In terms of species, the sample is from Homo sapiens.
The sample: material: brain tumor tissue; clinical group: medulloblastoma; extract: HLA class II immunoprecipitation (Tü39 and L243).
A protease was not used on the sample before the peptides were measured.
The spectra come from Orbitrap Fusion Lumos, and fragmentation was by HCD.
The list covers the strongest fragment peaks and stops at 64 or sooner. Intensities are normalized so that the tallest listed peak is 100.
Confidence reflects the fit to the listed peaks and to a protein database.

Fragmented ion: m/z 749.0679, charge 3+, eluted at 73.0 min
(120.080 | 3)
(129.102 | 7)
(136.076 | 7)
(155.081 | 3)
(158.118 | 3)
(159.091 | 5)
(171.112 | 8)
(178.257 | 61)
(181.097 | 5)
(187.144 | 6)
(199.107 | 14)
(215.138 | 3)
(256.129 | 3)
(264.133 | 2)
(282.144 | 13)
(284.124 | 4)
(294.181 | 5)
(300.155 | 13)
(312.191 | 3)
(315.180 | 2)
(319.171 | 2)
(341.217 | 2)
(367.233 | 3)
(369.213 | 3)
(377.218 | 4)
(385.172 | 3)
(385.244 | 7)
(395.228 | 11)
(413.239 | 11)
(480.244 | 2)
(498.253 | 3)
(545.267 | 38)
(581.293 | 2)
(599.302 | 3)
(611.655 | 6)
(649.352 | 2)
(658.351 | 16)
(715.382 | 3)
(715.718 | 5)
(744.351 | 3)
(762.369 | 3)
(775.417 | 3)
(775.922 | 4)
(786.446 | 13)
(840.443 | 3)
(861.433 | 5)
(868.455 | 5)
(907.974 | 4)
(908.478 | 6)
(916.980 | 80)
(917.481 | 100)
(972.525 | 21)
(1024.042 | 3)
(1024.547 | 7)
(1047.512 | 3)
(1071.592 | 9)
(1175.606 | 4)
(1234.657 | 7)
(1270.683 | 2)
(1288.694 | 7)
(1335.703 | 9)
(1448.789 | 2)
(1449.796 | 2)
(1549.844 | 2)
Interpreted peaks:
319.171,y3
545.267,y5
658.351,y6
786.446,y7
972.525,y8
1071.592,y9
1234.657,y10
1335.703,y11
1448.789,y12
1549.844,y13
775.417,y13++
868.455,y15++
916.980,y16++
649.352,y17+++
1024.042,y18++
715.382,y19+++
199.107,b2
300.155,b3
413.239,b4
264.133,y5-H2O++
907.974,y16-H2O++
181.097,b2-H2O
282.144,b3-H2O
395.228,b4-H2O
171.112,a2
385.244,a4
155.081,int(PG)
187.144,int(TL-CO)
215.138,int(TL)
284.124,int(PGE)
294.181,int(PTL-H2O)
312.191,int(PTL)
315.180,int(WK)
369.213,int(TLPG)
385.172,int(PGET)
498.253,int(PGETL)
599.302,int(PGETLT)
136.076,imm Y
159.091,imm W
715.718,y19+++ 13C
775.922,y13++ 13C
908.478,y16-H2O++ 13C
917.481,y16++ 13C
1024.547,y18++ 13C
1449.796,y12 13C
Best hit: TPTLPGETLTYVWKIPERSG, probability 0.99
Chemical formula: C103H161N25O31; Calculated mass: 2244.1790 Da; Mass error: +1.3 ppm; Explained intensity: 79%; Cleavages seen: 15 of 19; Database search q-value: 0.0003; Source protein: Ceruloplasmin (CP, P00450); Species: Homo sapiens; Stretches of unproven order: G6-E7, P16-E17, R18-G20